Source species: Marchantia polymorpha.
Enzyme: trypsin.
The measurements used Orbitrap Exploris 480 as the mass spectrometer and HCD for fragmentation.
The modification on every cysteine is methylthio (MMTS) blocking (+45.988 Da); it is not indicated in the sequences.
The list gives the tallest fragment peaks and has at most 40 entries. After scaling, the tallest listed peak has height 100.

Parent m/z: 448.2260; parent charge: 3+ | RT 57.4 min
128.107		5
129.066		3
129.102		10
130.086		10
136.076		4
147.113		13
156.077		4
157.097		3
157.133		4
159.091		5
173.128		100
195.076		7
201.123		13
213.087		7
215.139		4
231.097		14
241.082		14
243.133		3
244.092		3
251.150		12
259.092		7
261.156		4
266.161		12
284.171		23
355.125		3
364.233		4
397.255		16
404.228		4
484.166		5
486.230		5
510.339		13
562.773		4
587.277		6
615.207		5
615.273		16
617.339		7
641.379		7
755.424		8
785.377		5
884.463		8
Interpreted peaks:
  173.128 a2
  284.171 y2
  397.255 y3
  241.082 internal EE-H2O
  231.097 internal EE-CO
  201.123 b2
  147.113 y1
  510.339 y4
  251.150 internal LH
  266.161 y2-H2O
  129.102 y1-H2O
  130.086 y1-NH3
  884.463 y7
  755.424 y6
  641.379 y5
  259.092 internal EE
  562.773 y9-H2O^2
  364.233 internal ILH
  215.139 internal LE-CO
  243.133 internal LE
  244.092 internal EN
What it could be:
1. SLEEENMILHK	99%
Mods: none | Mass error: -2.7 ppm | Intensity explained: 74% | Bond coverage: 8 of 10 | Measured neutral mass: 1341.656 Da | Residues the ladder does not order: S1-L2
Likely co-fragmented peptide: AREEELGIWNK (3+, m/z 448.90): y2 261.156, b4 486.230, b5 615.273, y5 617.339, b7 785.377